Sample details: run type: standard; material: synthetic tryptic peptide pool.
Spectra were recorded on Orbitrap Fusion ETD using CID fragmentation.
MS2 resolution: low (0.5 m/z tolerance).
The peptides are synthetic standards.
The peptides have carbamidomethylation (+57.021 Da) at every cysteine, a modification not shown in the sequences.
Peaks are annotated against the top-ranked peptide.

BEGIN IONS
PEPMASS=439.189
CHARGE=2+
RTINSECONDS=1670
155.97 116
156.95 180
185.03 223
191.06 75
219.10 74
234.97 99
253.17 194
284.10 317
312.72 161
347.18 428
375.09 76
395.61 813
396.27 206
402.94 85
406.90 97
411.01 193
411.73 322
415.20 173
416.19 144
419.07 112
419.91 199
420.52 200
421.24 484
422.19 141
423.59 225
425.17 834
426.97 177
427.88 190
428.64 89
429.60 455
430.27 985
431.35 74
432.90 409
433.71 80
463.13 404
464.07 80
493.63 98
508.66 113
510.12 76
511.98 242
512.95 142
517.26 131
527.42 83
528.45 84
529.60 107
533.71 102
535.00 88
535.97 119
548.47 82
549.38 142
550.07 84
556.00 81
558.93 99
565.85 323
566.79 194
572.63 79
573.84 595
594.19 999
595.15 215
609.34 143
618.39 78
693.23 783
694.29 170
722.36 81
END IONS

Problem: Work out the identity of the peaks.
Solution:
m/z 155.97: y1
m/z 463.13: y3
m/z 594.19: y4
m/z 693.23: y5
m/z 347.18: y5++
m/z 395.61: y6++
m/z 185.03: b2
m/z 284.10: b3
m/z 415.20: b4
m/z 430.27: parent-H2O++
m/z 464.07: y3 13C
m/z 595.15: y4 13C
m/z 694.29: y5 13C

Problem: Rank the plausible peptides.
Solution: SPVMCFH, probability 0.99

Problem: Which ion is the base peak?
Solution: What appears at m/z 594.19 is y4, namely the last 4 residues (MCFH), charge 1+.